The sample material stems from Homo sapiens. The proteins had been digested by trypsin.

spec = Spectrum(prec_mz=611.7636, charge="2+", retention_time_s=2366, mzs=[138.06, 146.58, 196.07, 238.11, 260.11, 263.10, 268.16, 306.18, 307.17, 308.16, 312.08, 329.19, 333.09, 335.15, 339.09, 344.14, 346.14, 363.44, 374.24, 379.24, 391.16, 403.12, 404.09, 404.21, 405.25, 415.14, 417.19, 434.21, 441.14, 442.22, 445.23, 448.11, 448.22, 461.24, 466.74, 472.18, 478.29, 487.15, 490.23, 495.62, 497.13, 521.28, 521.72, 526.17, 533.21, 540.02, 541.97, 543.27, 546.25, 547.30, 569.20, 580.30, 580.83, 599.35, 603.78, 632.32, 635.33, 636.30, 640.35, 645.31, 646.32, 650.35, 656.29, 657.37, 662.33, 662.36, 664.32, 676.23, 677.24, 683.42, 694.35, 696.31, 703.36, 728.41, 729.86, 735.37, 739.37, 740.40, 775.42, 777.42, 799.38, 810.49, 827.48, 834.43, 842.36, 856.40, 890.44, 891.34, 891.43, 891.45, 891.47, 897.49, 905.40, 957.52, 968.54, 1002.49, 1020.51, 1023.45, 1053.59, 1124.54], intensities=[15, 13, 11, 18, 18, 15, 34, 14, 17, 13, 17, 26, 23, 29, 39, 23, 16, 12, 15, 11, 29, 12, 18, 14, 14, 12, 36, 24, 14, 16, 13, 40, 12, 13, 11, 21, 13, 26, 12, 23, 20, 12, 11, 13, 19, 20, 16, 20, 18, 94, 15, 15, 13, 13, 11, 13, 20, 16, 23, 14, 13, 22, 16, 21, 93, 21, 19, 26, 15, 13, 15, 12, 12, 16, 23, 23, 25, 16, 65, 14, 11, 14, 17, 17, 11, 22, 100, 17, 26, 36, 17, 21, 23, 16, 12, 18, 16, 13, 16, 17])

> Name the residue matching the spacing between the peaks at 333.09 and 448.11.
gap=115.02; residue=aspartate (D); residue mass=115.03

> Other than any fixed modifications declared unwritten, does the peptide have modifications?
Yes, the peptide has carbamidomethylation on the N-terminus, carbamidomethylation on C2 and carbamidomethylation on C8.

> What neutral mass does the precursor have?
1221.513 Da, from (m/z − 1.00728) × 2.

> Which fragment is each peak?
[(333.09, "b2"), (335.15, "y2"), (417.19, "y3-17"), (434.21, "y3"), (448.11, "b3"), (547.30, "y4"), (645.31, "y5-17"), (662.33, "y5"), (676.23, "b5"), (775.42, "y6"), (890.44, "y7")]

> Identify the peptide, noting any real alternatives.
[Carbamidomethyl]-DC[Carbamidomethyl]DLDIVC[Carbamidomethyl]R
ID confidence: 90%

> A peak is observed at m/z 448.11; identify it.
The peak at m/z 448.11 is b3: the first 3 residues (DCD), charge 1+.

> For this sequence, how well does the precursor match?
The theoretical m/z is 611.7632, which gives an error of +0.7 ppm.